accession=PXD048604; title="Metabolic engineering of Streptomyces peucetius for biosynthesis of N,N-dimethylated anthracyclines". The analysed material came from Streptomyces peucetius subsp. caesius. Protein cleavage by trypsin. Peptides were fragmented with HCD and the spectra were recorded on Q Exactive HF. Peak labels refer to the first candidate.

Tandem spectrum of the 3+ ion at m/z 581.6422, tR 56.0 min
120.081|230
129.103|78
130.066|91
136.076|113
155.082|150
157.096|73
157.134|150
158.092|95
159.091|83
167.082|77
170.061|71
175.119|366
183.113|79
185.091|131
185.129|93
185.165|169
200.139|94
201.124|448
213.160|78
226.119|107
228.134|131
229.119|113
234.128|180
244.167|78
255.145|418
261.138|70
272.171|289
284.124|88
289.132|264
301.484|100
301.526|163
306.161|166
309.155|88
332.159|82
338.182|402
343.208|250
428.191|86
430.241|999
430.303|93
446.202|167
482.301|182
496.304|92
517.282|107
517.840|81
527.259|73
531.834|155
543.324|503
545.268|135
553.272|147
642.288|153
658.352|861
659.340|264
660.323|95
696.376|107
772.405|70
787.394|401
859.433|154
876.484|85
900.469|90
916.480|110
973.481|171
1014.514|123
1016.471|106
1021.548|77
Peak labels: [(175.119, "y1"), (272.171, "y2"), (343.208, "y3"), (430.241, "y4"), (543.324, "y5"), (658.352, "y6"), (787.394, "y7"), (900.469, "y8"), (1014.514, "y9"), (185.129, "b2"), (158.092, "y1-NH3"), (255.145, "y2-NH3"), (157.134, "a2"), (129.103, "GV-CO internal"), (157.096, "GV internal"), (167.082, "PS-H2O internal"), (183.113, "IS-H2O internal"), (185.091, "PS internal"), (200.139, "NL-CO internal"), (201.124, "IS internal"), (228.134, "NL internal"), (229.119, "DI internal"), (332.159, "PSF internal"), (446.202, "PSFGG internal"), (545.268, "PSFGGV internal"), (120.081, "immonium F")]
Likeliest peptide: LAPSFGGVNLEDISAPR
Posterior probability: 99%
Also possible: -
Modified residues: none
Molecular formula: C77H123N21O25
Calculated monoisotopic mass: 1741.8999 Da
Intensity explained: 57%
Cleavages seen: 10 of 16
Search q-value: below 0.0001
From protein: NADP-dependent malic enzyme (OGH68_24625, A0ABY6IBG4)
Species: Streptomyces peucetius
Order taken from the database: L1-A2, P3-V8